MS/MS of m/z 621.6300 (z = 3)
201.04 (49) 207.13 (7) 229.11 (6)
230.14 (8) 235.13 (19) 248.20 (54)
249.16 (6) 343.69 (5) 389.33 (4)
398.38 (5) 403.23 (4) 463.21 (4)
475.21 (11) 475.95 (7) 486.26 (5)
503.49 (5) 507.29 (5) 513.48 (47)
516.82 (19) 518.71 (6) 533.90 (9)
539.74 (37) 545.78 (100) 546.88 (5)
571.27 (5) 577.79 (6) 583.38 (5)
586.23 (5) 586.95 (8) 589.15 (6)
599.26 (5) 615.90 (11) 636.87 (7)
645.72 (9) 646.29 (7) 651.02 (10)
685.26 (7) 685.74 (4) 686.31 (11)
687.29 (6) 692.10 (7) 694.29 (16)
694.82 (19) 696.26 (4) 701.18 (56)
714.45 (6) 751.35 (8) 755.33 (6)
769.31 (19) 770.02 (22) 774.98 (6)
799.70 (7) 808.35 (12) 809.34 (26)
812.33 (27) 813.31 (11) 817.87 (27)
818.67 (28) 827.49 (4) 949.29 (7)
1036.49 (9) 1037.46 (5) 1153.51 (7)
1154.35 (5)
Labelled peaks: a2 201.04, b2 229.11, y2-H2O 230.14, y2 248.20, b4 463.21, y8(2+) 475.21, y14(3+) 513.48, y9(2+) 518.71, b15(3+) or y15-H2O(3+) 539.74, y15(3+) or b11-H2O(2+) 545.78, precursor-H2O(3+) 615.90, a7 686.31, b7-H2O 696.26, y13(2+) 701.18, b7 714.45, y6 755.33, y14(2+) 769.31, b15(2+) 808.35, y7 812.33, y7 13C 813.31, y15(2+) 817.87, b8 827.49, y9 1036.49, y9 13C 1037.46
Call: DLPHGGHLSHGYQTDTK
Match probability: 0.99
Modified residues: none; Formula: C80H119N25O27; Mass error: -1.4 ppm; Backbone bonds with an ion: 9 of 16; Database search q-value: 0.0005; Cleavage: one end was not made by the enzyme

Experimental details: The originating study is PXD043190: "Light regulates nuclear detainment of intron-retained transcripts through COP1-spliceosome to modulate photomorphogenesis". The analysed material came from Arabidopsis thaliana. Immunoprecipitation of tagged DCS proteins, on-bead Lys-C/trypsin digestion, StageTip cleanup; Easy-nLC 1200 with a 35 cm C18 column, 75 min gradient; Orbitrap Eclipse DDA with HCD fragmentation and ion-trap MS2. Sample details: genotype: DCS5 overexpression (YFP tag); treatment: immunoprecipitation bait DCS5 (YFP tag). The protease used was trypsin. Acquired with HCD fragmentation. Fragment tolerance: 0.5 m/z.